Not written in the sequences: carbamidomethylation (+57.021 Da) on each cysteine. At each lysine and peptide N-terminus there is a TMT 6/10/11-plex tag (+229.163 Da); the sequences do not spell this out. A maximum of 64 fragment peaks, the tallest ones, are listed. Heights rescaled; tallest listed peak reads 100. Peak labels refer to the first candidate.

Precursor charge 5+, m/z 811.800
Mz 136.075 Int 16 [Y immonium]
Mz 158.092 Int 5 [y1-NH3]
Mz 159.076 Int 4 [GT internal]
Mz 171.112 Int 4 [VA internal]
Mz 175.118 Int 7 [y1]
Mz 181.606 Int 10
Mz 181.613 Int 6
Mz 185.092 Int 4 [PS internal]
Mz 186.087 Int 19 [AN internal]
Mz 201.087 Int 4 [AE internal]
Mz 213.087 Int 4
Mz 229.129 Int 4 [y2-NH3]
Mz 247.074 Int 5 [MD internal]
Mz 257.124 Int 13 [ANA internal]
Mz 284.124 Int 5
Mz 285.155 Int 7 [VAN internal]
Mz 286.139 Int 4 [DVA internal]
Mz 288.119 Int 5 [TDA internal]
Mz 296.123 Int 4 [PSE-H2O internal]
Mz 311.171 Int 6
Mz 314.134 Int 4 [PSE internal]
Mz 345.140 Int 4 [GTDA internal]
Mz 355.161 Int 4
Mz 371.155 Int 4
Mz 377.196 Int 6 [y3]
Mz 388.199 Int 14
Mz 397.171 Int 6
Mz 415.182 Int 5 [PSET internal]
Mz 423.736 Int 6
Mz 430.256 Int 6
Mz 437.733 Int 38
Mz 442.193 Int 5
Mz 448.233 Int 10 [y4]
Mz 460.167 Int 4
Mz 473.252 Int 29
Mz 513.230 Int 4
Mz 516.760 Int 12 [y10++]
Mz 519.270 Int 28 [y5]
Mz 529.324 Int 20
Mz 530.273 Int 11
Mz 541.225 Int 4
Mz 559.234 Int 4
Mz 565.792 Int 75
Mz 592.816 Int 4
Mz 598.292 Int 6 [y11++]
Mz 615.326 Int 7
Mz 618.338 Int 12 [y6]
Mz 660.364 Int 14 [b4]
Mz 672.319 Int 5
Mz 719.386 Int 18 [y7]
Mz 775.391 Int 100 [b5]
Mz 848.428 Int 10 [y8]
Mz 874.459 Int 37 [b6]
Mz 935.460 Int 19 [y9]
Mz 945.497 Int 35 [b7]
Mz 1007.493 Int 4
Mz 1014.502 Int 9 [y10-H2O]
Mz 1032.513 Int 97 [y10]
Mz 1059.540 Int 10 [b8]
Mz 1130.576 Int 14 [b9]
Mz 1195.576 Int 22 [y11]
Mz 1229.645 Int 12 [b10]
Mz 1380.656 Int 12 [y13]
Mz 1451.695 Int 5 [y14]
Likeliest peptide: AEVMDVANAVLDGTDAVMLSAETAAGQYPSETVAAMAR (very high)
Backbone bonds with an ion: 19 of 37
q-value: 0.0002
Protein match: Pyruvate kinase II (pykA, P21599)
Location: 299-336
Species: Escherichia coli

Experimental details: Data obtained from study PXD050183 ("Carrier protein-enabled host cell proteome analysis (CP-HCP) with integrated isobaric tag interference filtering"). Sample source (organism): Escherichia coli. Experimental condition: strain: DH5-alpha; material: cell lysate digest; medium: LB broth. Enzyme: trypsin. How were the spectra acquired? On Orbitrap Fusion, using HCD.